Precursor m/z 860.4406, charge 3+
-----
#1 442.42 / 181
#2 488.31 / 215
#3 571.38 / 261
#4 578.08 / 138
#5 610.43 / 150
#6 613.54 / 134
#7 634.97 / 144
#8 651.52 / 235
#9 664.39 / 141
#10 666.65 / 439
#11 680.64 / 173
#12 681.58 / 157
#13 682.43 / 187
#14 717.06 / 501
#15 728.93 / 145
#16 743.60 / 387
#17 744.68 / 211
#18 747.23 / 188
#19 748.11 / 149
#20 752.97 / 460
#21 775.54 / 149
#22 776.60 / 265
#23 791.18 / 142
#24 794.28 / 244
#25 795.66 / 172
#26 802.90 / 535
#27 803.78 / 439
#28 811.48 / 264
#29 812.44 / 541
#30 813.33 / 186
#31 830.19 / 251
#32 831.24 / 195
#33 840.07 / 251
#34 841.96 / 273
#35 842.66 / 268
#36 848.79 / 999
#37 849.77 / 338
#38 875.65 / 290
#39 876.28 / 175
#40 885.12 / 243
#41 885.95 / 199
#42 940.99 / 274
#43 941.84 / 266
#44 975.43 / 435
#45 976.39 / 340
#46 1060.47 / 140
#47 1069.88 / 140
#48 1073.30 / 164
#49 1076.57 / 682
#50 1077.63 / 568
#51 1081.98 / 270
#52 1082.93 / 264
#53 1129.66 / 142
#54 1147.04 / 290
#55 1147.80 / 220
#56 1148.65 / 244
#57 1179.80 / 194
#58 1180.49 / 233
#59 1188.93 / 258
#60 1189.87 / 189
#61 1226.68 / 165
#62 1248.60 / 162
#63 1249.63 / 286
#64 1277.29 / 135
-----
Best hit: FIRPPYGSINDATATYIQQ[+0.9840]THGK [75%]; or FIRPPYGSINDATATYIQ[+0.9840]QTHGK [20%]
Too few site-determining ions to place the modification firmly.
Species: Serendipita vermifera
Ions assigned (best match):
y(4)	442.42
y(8)^2	488.31
y(5)	571.38
b(12)^2	666.65
b(13)^2	717.06
b(14)-H2O^2	743.60
b(15)^2	802.90
y(7)	812.44
y(7) M+1	813.33
b(17)^2	940.99
y(8)	975.43
y(8) M+1	976.39
b(19)^2	1069.88
y(9)	1076.57
y(9) M+1	1077.63
y(20)^2	1081.98
y(10)-H2O	1129.66
b(21)-H2O^2	1179.80
b(21)^2	1188.93
y(11)	1248.60

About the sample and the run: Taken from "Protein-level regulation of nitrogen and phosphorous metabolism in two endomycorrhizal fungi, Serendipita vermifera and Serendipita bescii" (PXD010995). Source species: Serendipita vermifera MAFF 305830. Recorded for this sample: method: 2D LC-MS/MS, LTQ Orbitrap. Proteins were proteolysed with trypsin. MS2 resolution: low (0.5 m/z tolerance).